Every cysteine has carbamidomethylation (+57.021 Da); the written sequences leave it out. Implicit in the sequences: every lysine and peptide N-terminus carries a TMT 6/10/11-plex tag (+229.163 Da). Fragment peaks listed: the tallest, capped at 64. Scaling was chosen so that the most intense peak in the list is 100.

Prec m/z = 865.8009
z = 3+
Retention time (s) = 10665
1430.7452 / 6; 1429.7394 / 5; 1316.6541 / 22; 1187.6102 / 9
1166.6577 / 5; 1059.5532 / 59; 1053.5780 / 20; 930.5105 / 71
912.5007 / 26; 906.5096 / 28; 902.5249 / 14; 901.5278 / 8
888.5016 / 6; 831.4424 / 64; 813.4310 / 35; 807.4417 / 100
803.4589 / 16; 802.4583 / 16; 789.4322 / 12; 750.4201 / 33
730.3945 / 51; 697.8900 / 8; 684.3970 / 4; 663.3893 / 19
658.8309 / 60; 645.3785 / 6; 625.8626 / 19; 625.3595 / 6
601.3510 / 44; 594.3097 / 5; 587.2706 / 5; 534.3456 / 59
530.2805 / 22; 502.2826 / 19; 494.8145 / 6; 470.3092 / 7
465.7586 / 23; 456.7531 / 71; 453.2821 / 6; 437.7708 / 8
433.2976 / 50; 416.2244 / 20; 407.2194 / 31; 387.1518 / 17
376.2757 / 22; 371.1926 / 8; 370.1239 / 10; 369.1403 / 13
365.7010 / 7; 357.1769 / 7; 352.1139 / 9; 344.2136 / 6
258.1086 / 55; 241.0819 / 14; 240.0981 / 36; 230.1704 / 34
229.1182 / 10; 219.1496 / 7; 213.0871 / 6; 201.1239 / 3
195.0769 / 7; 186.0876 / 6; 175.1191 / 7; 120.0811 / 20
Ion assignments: [(807.4417, "y6"), (930.5105, "b7"), (831.4424, "b6"), (534.3456, "y3"), (1059.5532, "b8"), (258.1086, "internal-EQ"), (730.3945, "b5"), (433.2976, "y2"), (601.3510, "b4"), (240.0981, "internal-EQ-H2O"), (813.4310, "b6-H2O"), (230.1704, "intact tag"), (750.4201, "y5"), (906.5096, "y7"), (912.5007, "b7-H2O"), (376.2757, "y1"), (1316.6541, "b10"), (120.0811, "immonium F"), (1053.5780, "y8"), (502.2826, "b3"), (663.3893, "y4"), (387.1518, "internal-EQE"), (369.1403, "internal-EQE-H2O"), (789.4322, "y6-H2O"), (229.1182, "internal-VE"), (1187.6102, "b9"), (371.1926, "internal-QEL"), (357.1769, "internal-VEQ"), (645.3785, "y4-H2O"), (888.5016, "y7-H2O"), (344.2136, "b1"), (1430.7452, "b11 M+1"), (1166.6577, "y9"), (1429.7394, "b11"), (201.1239, "internal-TV")]
Putative peptide: NSAVETVEQELLFVGSETGK, 99%
Modifications: only the fixed ones; Formula: C108[13C]8H189N25[15N]2O39; Calculated mass: 2594.3845 Da; Mass error: -1.4 ppm; Explained intensity: 70%; Backbone bonds with an ion: 18 of 19; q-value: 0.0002; Measured neutral mass: 2594.381 Da; Order not shown by the fragments: S2-A3

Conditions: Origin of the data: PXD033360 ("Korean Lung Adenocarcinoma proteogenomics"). organism=Homo sapiens. Sample conditions: material: lung tissue; clinical group: never-smoker lung adenocarcinoma without EGFR or ALK alteration; extract: tryptic peptides, high-pH reversed-phase fraction, global proteome; fraction: 1. Cleaved with trypsin. Instrument: Q Exactive (fragmentation by HCD).